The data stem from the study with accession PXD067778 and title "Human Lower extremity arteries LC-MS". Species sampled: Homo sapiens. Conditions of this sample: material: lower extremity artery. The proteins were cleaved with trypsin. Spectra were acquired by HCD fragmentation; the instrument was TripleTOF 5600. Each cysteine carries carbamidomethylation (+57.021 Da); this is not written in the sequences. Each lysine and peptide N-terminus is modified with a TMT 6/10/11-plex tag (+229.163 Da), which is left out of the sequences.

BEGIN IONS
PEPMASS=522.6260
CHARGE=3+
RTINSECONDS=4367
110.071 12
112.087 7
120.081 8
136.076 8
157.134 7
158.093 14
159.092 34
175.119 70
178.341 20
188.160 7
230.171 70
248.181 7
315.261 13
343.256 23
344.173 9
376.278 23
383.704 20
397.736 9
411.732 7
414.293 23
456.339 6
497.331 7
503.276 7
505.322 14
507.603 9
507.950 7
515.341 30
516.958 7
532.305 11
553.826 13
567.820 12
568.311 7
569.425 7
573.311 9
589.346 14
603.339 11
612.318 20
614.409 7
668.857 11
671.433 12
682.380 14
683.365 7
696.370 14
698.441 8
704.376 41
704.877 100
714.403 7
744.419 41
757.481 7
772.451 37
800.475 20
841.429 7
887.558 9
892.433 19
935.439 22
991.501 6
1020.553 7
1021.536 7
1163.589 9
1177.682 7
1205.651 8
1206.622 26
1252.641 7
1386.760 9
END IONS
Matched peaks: 112.087 = immonium R-NH3; 158.093 = y1-NH3; 159.092 = immonium W; 175.119 = y1; 230.171 = cleaved tag; 315.261 = a1; 343.256 = b1; 344.173 = y2-NH3; 414.293 = b2; 497.331 = b3-H2O; 503.276 = y4; 515.341 = b3; 516.958 = parent-NH3+++; 612.318 = y11++; 614.409 = b4; 671.433 = b5; 744.419 = y6; 935.439 = y8-NH3
Best match: LATVGELQAAWR plus a sodium ion in place of a proton (+21.982 Da), site not determined
Certainty: fairly high
Observed mass: 1564.856 Da